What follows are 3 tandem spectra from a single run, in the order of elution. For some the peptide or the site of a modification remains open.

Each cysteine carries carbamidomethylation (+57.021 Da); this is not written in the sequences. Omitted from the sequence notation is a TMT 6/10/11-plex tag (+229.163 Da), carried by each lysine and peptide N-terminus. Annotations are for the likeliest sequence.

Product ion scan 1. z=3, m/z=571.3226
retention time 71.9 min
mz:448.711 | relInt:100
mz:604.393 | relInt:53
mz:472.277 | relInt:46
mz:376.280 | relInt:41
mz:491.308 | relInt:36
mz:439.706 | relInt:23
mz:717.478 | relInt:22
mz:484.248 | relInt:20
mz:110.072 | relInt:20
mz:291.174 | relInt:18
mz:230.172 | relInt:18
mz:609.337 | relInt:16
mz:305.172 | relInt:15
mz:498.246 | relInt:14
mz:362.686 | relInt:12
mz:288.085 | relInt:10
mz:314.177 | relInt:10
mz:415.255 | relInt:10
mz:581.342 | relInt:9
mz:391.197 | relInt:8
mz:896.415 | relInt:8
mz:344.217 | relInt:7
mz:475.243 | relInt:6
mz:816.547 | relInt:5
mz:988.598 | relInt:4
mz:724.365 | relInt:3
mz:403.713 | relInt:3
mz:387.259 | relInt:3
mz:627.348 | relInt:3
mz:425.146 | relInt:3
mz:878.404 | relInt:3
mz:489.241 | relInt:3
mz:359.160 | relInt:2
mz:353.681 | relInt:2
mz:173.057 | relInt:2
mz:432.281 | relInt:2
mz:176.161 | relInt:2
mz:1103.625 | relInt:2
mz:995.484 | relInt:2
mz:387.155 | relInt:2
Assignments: no ion series assigned
Candidate sequences: no confident match
Measured neutral mass: 1710.946 Da

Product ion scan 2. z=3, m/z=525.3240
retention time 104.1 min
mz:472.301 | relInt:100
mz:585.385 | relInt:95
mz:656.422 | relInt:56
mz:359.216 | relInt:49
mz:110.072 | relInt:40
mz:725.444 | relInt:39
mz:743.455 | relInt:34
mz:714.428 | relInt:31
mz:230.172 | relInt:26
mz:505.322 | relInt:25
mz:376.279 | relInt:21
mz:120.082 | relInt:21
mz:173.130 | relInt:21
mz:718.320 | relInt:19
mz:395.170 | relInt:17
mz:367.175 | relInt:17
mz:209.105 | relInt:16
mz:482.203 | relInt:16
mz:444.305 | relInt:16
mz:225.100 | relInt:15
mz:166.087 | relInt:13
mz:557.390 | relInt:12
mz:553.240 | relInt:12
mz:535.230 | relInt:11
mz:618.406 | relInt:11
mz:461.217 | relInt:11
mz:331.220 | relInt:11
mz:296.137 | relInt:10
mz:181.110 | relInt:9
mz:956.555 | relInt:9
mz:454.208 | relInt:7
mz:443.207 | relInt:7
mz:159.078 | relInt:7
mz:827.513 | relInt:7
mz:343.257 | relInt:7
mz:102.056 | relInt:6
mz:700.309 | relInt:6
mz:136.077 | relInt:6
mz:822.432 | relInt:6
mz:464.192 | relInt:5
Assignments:
* 376.279 = y1 +K
* 505.322 = y2 +E
* 618.406 = y3 +I
* 359.216 = b1 +E
* 472.301 = b2 +L
* 585.385 = b3 +L
* 714.428 = b4 +E
* 827.513 = b5 +L
* 956.555 = b6 +E
* 331.220 = a1
* 444.305 = a2
* 557.390 = a3
* 102.056 = Imm-E
* 230.172 = tag ion
Candidate sequences:
* ELLELEIEK (confidence 99%)
Cleavages seen: 8 of 8
Measured neutral mass: 1572.950 Da

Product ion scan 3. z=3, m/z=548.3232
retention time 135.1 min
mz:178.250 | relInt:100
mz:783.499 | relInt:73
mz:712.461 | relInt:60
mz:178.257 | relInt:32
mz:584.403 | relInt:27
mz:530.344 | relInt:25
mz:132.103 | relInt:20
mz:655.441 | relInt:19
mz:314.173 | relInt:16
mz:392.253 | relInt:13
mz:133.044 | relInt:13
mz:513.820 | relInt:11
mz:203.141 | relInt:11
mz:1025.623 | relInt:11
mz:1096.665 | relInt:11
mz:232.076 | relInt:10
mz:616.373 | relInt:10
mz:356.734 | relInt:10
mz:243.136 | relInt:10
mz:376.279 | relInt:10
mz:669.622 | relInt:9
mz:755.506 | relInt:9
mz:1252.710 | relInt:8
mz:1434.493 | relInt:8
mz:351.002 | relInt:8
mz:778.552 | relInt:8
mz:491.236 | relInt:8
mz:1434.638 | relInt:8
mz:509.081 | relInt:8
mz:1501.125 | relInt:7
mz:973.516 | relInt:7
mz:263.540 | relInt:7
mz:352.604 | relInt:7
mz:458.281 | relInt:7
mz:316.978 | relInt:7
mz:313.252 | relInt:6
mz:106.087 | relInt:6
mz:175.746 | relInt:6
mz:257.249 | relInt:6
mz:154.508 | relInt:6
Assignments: no ion series assigned
Candidate sequences: unknown
Measured neutral mass: 1641.948 Da

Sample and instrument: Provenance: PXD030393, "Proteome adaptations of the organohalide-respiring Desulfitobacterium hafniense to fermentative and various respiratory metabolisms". The sample was obtained from Desulfitobacterium hafniense DCB-2. Conditions of this sample: strain: DCB-2; material: cells; extract: OFF-Gel peptide fraction; fraction: 01. The protease here was trypsin. Instrument = Orbitrap Fusion Lumos; fragmentation = HCD.